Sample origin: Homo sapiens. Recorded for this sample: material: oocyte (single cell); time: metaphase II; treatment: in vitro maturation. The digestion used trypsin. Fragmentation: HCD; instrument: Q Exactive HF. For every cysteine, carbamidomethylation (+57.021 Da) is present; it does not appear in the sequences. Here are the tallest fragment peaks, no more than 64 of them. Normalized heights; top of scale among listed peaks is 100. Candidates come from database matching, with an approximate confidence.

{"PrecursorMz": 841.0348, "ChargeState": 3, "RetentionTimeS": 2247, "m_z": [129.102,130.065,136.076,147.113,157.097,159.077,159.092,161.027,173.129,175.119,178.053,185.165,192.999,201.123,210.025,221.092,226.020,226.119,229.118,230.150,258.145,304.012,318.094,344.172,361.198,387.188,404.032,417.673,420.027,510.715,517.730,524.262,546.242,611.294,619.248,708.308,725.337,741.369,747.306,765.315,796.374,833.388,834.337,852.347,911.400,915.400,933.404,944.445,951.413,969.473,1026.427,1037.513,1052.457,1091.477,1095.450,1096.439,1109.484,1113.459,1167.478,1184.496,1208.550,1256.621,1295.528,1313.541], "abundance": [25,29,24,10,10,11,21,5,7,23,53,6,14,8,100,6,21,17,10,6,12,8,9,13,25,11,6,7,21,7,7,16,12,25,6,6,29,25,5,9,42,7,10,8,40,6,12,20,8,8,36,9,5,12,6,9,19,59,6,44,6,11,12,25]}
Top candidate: YGSGSGQQSVTGVEASDDANSYWR
P(correct): 0.99
Molecular formula: C105H153N31O42 | Cleavages seen: 17 of 23 | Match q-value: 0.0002 | Observed mass: 2520.083 Da | Order taken from the database: Y1-G2, S3-Q8
Fragment ions: internal GV-CO 129.102; Y immonium 136.076; internal GV 157.097; internal TG 159.077; W immonium 159.092; internal VT-CO 173.129; y1 175.119; internal VT 201.123; b2 221.092; internal VE 229.118; internal VTG 258.145; internal SDD 318.094; y2-NH3 344.172; y2 361.198; internal TGVE 387.188; y3 524.262; y4 611.294; b7-H2O 619.248; y5-NH3 708.308; y5 725.337; b8-H2O 747.306; b8 765.315; y6 796.374; b9-H2O 834.337; b9 852.347; y7 911.400; b10-H2O 933.404; b10 951.413; y8 1026.427; b11 1052.457; b12-H2O 1091.477; y9-H2O 1095.450; y9-NH3 1096.439; b12 1109.484; y9 1113.459; y10-NH3 1167.478; y10 1184.496; b13 1208.550; y11-H2O 1295.528; y11 1313.541